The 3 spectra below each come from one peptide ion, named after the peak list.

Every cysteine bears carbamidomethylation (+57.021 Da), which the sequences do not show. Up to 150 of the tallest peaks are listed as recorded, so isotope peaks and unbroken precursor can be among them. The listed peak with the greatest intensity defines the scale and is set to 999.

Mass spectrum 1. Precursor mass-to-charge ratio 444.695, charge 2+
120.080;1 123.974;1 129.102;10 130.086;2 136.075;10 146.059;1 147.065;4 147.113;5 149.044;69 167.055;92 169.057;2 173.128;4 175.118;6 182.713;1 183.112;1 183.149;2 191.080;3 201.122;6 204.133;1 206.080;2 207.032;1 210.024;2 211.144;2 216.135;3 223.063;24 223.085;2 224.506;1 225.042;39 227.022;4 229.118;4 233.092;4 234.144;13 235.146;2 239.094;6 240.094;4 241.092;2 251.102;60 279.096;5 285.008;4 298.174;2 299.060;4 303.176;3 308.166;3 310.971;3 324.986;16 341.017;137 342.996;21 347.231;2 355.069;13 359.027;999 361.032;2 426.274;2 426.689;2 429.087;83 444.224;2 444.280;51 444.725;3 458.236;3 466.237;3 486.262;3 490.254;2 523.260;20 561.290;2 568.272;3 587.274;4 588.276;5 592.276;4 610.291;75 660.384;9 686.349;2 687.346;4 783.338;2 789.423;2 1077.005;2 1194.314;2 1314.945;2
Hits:
* DYSGYQR | probable
Theoretical neutral mass: 887.3773 Da; Explained intensity: 10%; Cleavages seen: 5 of 6; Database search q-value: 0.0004; Neutral mass: 887.375 Da
Assigned peaks:
* 175.118 = y1+
* 303.176 = y2+
* 466.237 = y3+
* 523.260 = y4+
* 610.291 = y5+
* 279.096 = b2+
* 592.276 = y5-H2O+
* 251.102 = a2+
* 136.075 = imm. Y

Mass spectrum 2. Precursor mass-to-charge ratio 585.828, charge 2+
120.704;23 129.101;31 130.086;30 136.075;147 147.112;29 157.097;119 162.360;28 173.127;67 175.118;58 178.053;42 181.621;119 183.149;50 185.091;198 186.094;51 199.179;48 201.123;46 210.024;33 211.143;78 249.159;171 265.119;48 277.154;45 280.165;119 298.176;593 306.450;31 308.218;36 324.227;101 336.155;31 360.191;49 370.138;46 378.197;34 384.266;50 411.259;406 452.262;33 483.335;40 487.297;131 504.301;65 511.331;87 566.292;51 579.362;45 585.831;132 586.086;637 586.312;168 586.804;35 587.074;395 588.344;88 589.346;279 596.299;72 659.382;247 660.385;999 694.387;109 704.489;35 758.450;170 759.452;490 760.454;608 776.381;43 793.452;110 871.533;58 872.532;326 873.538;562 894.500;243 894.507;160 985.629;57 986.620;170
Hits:
* YLTVKDYLR | probable
Theoretical neutral mass: 1169.6445 Da; Explained intensity: 13%; Cleavages seen: 6 of 8; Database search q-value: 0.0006; Neutral mass: 1169.641 Da
Assigned peaks:
* 175.118 = y1+
* 566.292 = y4+
* 694.387 = y5+
* 793.452 = y6+
* 894.507 = y7+
* 504.301 = y8++
* 277.154 = b2+
* 378.197 = b3+
* 360.191 = b3-H2O+
* 588.344 = b5-NH3+
* 249.159 = a2+
* 585.831 = prec++
* 136.075 = imm. Y

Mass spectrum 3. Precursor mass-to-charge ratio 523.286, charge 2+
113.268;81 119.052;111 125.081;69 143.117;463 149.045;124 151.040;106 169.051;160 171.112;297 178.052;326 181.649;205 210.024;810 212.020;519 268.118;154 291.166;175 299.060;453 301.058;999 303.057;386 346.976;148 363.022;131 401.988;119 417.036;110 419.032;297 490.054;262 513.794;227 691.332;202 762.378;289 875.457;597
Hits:
* AVLADWVSGK | probable
Theoretical neutral mass: 1044.5604 Da; Explained intensity: 26%; Cleavages seen: 4 of 9; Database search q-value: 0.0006; Neutral mass: 1044.557 Da
Assigned peaks:
* 291.166 = y3+
* 691.332 = y6+
* 762.378 = y7+
* 875.457 = y8+
* 171.112 = b2+
* 143.117 = a2+

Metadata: organism=Homo sapiens. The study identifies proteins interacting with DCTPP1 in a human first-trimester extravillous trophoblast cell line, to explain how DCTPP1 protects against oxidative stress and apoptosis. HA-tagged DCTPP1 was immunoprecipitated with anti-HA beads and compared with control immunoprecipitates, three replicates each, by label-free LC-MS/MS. Anti-HA immunoprecipitation from cell lysates with Dynabeads A, SDS-PAGE, in-gel reduction, alkylation and trypsin digestion, C18 StageTip cleanup; nanoLC-MS/MS on Orbitrap, data-dependent HCD, label-free quantification with MaxQuant. Recorded for this sample: strain: HTR-8/SVneo; material: cell lysate; treatment: anti-HA immunoprecipitation; extract: anti-HA immunoprecipitate, in-gel tryptic digest. Proteins were proteolysed with trypsin. These spectra were measured on Orbitrap Eclipse. Fragment m/z values are singly charged equivalents where a charge could be assigned, and as recorded otherwise.